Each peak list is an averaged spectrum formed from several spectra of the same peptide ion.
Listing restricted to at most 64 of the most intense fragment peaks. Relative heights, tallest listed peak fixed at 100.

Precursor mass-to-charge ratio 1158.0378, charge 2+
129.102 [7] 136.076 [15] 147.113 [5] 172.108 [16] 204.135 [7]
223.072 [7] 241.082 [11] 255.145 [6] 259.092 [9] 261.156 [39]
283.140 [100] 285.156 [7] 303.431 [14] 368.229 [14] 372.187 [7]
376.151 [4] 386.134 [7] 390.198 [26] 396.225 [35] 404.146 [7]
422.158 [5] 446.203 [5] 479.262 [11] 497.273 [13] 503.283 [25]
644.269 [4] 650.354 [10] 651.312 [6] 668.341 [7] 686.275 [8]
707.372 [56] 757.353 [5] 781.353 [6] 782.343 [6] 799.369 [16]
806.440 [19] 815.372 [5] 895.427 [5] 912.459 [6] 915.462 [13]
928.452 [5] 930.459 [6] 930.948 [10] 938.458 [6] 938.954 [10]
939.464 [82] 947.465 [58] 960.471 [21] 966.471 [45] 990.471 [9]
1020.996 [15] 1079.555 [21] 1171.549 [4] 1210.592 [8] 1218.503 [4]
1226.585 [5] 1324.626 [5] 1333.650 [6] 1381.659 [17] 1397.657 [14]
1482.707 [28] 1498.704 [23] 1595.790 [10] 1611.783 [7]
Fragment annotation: y1 +K at 147.113; y2 +G at 204.135; y3 +G at 261.156; y4 +E at 390.198; y5 +L at 503.283; y6 +F at 650.354; y7 +G at 707.372; y8 +V at 806.440; y9 +C(+57.02) at 966.471; y10 +I at 1079.555; y11 +M at 1210.592; y13 +GN at 1381.659; y14 +T at 1482.707; y15 +I at 1595.790; y18(2+) +PGQ at 939.464; y19(2+) +Y at 1020.996; y1-H2O at 129.102; y4-H2O at 372.187; y18-H2O(2+) at 930.459; y18-NH3(2+) at 930.948; b11-H2O at 1218.503; int(PGQ) at 283.140; int(PGQI) at 396.225; int(YPGQ) at 446.203; int(PGQIT) at 497.273; imm. Y at 136.076
ID: (+100.02)-SSYPGQITGNMIC(+57.02)VGFLEGGK
Confidence in the match: almost certain
Other possibilities: -
Modifications: succinylation on the N-terminus and carbamidomethylation on C13 | Theoretical neutral mass: 2314.0610 Da | Intensity explained: 62% | Bonds covered: 16 of 20 | Order not fixed by the main ion series: S1-S2, P4-Q6, G9-N10

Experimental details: The sample was taken from Escherichia coli. For these spectra the fragmentation method was HCD.